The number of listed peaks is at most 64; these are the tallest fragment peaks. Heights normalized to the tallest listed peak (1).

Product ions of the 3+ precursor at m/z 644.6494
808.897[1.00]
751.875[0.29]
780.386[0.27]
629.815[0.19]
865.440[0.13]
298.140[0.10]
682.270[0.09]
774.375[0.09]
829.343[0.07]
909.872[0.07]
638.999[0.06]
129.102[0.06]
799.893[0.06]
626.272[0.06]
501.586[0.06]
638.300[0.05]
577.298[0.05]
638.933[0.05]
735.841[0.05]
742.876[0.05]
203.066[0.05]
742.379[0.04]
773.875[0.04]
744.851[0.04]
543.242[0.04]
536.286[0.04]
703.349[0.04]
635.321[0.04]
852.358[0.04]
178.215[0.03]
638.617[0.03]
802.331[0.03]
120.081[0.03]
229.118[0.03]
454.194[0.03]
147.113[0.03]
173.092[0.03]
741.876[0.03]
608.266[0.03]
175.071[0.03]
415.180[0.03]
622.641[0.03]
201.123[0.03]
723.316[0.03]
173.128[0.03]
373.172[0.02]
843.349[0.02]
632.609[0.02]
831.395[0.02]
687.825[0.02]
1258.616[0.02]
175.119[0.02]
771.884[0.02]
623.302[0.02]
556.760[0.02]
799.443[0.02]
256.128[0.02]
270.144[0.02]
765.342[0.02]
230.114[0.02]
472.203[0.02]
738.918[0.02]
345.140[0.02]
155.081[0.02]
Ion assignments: 120.08 immonium F, 129.10 y(1)-H2O+, 147.11 y(1)+, 155.08 internal GP, 173.13 internal SI-CO, 175.07 a(2)+, 201.12 internal SI, 203.07 b(2)+, 298.14 b(3)-H2O+, 373.17 b(4)+, 577.30 y(15)+++, 629.82 y(10)++, 703.35 y(11)++, 742.88 y(12)-H2O++, 751.88 y(12)++, 780.39 y(13)++, 799.89 y(14)-H2O++, 808.90 y(14)++, 865.44 y(15)++, 1258.62 y(10)+
Sequence: DSIGGPFPVTSHRC(cam)HHK
Posterior probability: 90%
Other possibilities: nothing close
PTMs: carbamidomethylation on C14
Calculated monoisotopic mass: 1930.9220 Da
Neutral mass: 1930.926 Da
Residues the ladder does not order: D1-S2, P8-H16

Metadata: The sample: run type: standard. Fragmentation used: HCD. The sample consists of synthetic peptides.